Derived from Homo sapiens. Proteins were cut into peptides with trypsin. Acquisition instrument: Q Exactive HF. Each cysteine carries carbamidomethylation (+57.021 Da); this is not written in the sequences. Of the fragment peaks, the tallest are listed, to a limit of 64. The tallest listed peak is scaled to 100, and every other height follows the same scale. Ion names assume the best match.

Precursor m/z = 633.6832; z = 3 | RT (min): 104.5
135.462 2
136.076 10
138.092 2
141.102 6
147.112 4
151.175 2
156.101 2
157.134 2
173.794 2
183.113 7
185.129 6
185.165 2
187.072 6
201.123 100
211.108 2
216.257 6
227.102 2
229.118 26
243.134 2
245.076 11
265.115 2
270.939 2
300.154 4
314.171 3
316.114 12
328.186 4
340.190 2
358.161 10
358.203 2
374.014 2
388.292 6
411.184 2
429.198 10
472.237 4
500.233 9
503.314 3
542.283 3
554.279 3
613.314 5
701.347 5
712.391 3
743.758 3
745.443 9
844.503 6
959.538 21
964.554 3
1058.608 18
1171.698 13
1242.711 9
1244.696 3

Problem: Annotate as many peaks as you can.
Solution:
147.112  y1 +K
388.292  y3 +KL
503.314  y4 +D
745.443  y6 +IE
844.503  y7 +V
959.538  y8 +D
1058.608  y9 +V
1171.698  y10 +L
229.118  b2 +DL
300.154  b3 +A
211.108  b2-H2O
201.123  a2
157.134  internal LA-CO
185.129  internal LA
187.072  internal AD
243.134  internal EL
245.076  internal DE
314.171  internal ELA
316.114  internal ADE
328.186  internal LVD
358.161  internal DEL
429.198  internal LADE

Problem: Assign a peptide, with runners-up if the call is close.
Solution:
1) DLADELALVDVIEDKLK (very high)

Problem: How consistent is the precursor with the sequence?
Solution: The theoretical value, m/z 633.6822, yields a relative error of +1.5 ppm.

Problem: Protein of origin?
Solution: L-lactate dehydrogenase A chain (LDHA, P00338), residues 43 to 59.